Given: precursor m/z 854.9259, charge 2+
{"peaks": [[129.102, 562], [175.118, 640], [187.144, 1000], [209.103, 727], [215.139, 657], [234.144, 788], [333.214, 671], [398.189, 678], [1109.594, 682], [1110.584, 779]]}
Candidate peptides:
* M[+15.9949]IHMAPYTQSSIVSK (prob. 85%)
Mods: oxidation on M1; Calculated mass: 1707.8324 Da; Precursor mass error: +2.8 ppm; Bond coverage: 4 of 14; Neutral mass: 1707.837 Da; Order not fixed by the main ion series: M1-H3, M4-A5, P6-I12, S14-K15
Peak assignments:
mz,ion
234.14,y(2)
1109.59,y(10)
398.19,b(3)
333.21,y(3)
129.10,y(1)-H2O

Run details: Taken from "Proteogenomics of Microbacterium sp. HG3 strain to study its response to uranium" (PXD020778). Source organism: Microbacterium sp. Recorded for this sample: strain: HG3. The digest was prepared with trypsin. The spectra were recorded on Q Exactive HF.